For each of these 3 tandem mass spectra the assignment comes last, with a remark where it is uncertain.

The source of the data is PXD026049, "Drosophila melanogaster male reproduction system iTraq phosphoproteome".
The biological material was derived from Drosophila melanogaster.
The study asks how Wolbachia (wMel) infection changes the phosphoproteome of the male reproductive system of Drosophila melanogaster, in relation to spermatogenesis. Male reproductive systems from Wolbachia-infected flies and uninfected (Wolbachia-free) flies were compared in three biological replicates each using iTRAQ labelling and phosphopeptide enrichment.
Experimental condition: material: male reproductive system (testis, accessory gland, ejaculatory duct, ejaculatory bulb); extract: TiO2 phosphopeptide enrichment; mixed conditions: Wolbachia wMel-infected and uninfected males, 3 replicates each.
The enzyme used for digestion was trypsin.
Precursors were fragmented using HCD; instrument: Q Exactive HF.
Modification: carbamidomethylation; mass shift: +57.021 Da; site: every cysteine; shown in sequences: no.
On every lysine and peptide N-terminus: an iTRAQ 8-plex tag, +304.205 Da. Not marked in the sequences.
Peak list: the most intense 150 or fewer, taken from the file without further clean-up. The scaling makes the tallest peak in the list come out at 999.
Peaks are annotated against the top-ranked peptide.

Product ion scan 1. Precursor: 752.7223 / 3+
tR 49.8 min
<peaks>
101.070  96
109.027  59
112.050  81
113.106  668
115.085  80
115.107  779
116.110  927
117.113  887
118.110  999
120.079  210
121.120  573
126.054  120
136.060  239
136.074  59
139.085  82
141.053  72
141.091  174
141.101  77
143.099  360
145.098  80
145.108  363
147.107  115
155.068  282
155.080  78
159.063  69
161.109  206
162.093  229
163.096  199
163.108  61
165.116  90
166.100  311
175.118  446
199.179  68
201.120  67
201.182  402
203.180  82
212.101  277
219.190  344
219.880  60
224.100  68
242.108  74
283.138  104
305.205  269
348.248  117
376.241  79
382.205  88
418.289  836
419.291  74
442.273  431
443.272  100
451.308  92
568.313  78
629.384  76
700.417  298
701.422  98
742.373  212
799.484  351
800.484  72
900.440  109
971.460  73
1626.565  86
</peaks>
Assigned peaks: 175.118 [y1], 442.273 [y4], 418.289 [b1], 629.384 [b4], 700.417 [b5], 799.484 [b6], 568.313 [y6-H3PO4], 742.373 [y8-H3PO4], 900.440 [y10-H3PO4], 971.460 [y11-H3PO4], 212.101 [PGG internal], 283.138 [PGGA internal], 382.205 [PGGAV internal], 113.106 [tag reporter], 115.107 [tag reporter], 116.110 [tag reporter], 117.113 [tag reporter], 118.110 [tag reporter], 121.120 [tag reporter], 419.291 [b1 13C], 443.272 [y4 13C], 701.422 [b5 13C], 800.484 [b6 13C]
ID: IPGGAVISSTASASSGS(ph)PGLR
Est. probability: 0.80
Not ruled out: none of these (0.20)

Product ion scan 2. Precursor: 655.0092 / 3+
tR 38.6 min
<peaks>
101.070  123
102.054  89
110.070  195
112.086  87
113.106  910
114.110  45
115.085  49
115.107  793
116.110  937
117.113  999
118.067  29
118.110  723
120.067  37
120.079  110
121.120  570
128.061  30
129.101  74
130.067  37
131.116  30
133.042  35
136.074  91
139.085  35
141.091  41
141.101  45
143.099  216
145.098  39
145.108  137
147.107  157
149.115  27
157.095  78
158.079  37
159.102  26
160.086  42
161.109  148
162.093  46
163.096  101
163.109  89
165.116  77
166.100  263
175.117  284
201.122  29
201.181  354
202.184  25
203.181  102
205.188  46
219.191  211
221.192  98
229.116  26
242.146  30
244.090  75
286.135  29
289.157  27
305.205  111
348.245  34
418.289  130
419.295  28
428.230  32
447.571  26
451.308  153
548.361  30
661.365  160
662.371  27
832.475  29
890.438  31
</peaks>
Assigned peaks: -
ID: not identified

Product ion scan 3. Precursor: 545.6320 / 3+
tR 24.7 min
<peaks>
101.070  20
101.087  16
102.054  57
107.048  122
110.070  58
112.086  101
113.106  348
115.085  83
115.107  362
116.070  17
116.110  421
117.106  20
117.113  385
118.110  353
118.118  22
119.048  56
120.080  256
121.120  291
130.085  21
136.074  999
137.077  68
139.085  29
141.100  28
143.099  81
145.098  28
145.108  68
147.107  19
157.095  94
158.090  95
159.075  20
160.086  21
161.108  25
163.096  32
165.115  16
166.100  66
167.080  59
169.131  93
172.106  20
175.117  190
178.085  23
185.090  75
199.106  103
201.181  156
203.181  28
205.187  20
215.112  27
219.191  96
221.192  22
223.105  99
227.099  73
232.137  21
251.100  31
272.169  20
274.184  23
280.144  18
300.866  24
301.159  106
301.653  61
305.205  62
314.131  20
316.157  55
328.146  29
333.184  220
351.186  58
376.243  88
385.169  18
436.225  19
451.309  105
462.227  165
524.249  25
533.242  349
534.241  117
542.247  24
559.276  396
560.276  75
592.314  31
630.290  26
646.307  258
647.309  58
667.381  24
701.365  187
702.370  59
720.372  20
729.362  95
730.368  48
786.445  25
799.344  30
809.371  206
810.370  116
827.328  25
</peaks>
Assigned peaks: -
ID: none found